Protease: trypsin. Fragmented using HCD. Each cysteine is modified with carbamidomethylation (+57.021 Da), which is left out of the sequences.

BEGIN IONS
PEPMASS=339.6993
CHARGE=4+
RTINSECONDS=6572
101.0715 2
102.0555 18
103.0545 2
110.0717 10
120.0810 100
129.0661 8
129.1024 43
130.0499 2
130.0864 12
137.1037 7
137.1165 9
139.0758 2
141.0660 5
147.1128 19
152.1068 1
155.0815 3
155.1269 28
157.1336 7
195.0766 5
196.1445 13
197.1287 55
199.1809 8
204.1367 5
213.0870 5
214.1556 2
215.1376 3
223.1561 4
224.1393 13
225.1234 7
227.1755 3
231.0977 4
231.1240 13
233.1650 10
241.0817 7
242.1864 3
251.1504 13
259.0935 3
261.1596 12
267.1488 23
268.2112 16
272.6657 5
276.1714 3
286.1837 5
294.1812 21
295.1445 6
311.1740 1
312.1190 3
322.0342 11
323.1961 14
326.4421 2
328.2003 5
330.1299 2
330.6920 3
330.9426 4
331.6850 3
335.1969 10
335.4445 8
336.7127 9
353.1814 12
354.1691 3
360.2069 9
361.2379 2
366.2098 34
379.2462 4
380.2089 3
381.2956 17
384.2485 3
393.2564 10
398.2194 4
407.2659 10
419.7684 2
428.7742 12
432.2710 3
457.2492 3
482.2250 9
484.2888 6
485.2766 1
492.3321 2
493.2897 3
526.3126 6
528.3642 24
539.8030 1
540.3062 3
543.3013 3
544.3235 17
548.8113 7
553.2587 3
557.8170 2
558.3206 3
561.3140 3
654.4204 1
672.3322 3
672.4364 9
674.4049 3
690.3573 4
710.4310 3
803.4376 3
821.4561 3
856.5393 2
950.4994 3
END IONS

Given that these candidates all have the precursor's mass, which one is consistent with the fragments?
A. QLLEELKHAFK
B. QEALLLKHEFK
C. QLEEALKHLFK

Candidate C, QLEEALKHLFK.

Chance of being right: 0.99
Matched peaks: {"a1": 101.07, "imm. E": 102.06, "imm. H": 110.07, "imm. F": 120.08, "y1-H2O": 129.10, "y1-NH3": 130.09, "y1": 147.11, "y3²⁺": 204.14, "a2": 214.16, "b2-H2O": 224.14, "b2-NH3": 225.12, "y4²⁺": 272.67, "y2-H2O": 276.17, "y7³⁺": 286.18, "y2": 294.18, "internal EEA-H2O": 312.12, "y5-NH3²⁺": 328.20, "internal EEA": 330.13, "prec-H2O⁴⁺": 335.20, "prec-NH3⁴⁺": 335.44, "y5²⁺": 336.71, "b3-H2O": 353.18, "b3-NH3": 354.17, "internal LKH": 379.25, "y6²⁺": 393.26, "b7-NH3²⁺": 398.22, "y3": 407.27, "y7²⁺": 428.77, "b4-H2O": 482.23, "y8-H2O²⁺": 484.29, "internal LKHL": 492.33, "y8²⁺": 493.29, "y4-H2O": 526.31, "y4": 544.32, "y9-H2O²⁺": 548.81, "b5-H2O": 553.26, "y9²⁺": 557.82, "y9²⁺ M+1": 558.32, "y7": 856.54}